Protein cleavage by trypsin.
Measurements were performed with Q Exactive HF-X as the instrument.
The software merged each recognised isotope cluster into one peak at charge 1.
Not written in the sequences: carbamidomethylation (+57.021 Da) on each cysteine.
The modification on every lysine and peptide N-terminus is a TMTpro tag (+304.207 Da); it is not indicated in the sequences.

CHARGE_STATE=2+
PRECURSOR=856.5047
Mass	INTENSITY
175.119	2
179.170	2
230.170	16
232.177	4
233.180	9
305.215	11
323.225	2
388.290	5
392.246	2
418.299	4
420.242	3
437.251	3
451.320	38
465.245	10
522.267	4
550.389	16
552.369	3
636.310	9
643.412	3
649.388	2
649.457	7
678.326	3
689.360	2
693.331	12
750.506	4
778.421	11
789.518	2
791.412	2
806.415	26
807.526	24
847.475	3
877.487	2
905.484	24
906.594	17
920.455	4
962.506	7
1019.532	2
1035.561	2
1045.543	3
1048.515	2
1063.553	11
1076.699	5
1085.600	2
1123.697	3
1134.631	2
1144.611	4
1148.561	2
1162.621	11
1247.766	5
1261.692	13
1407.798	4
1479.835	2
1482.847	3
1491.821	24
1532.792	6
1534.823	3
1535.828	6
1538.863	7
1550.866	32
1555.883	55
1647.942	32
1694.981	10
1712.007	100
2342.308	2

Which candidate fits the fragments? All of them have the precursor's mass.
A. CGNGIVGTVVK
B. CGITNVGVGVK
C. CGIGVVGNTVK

A, namely CGNGIVGTVVK. Matching b and y ions: 18 for A, 7 for B and 7 for C.

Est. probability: 0.99
Fragment matches: whole tag at 305.215; a1 at 437.251; y1 at 451.320; b1 at 465.245; b2 at 522.267; y2 at 550.389; b3 at 636.310; y3 at 649.457; b4 at 693.331; y4 at 750.506; a5 at 778.421; y5-H2O at 789.518; b5 at 806.415; y5 at 807.526; a6 at 877.487; b6 at 905.484; y6 at 906.594; b7 at 962.506; a8 at 1035.561; b8-H2O at 1045.543; b8 at 1063.553; y8 at 1076.699; a9 at 1134.631; b9-H2O at 1144.611; b9 at 1162.621; y10 at 1247.766; b10 at 1261.692; precursor at 1712.007